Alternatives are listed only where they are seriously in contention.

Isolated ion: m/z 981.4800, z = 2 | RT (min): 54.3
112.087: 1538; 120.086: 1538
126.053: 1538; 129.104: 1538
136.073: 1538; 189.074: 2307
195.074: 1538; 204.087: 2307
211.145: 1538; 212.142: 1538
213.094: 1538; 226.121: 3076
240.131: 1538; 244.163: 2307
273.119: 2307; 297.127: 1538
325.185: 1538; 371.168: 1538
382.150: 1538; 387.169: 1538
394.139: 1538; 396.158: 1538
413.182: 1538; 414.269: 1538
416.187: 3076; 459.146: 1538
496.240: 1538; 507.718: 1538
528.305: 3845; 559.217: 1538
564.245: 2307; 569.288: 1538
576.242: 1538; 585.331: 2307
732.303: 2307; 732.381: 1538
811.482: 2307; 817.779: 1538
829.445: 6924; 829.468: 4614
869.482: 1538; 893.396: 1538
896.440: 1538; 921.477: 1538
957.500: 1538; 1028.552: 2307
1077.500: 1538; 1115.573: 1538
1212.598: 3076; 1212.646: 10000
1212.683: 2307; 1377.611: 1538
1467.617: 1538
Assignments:
y2+ +PK: 244.163
y4+ +LG: 414.269
y5+ +N: 528.305
y6+ +G: 585.331
y8+ +PF: 829.445
y9+ +Q: 957.500
y10+ +A: 1028.552
y11+ +S: 1115.573
y12+ +P: 1212.646
y17++: 896.440
b5+: 564.245
b13+: 1377.611
b7-H2O+: 732.303
internal MFD: 394.139
internal PFGN: 416.187
Top candidate: LGMFDGEPSAQPFGNLGPK
Estimated confidence: 99%
Next best: none
PTMs: none
Chemical formula: C88H132N22O27S
Calculated monoisotopic mass: 1960.9353 Da
Error: +5.2 ppm
Backbone bonds with an ion: 11 of 18
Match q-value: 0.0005
Residues the ladder does not order: L1-G2, M3-D5, G6-E7, P12-F13, L16-G17, P18-K19

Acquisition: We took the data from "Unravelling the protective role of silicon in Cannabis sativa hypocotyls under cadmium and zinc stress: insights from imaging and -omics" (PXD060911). Sample origin: Cannabis sativa. The study asks how cadmium and zinc stress affect bast fibre formation in young hemp hypocotyls, and whether silicon protects against them. Plants were grown as control, silicon alone, cadmium, cadmium plus silicon, zinc, and zinc plus silicon, with 4 biological replicates each. Hypocotyl cell wall proteins were extracted in fractions and analysed by proteomics alongside microscopy. Conditions of this sample: material: hypocotyl; treatment: cadmium + silicon. The protease used was trypsin. Precursors were fragmented using CID; instrument: TripleTOF 6600.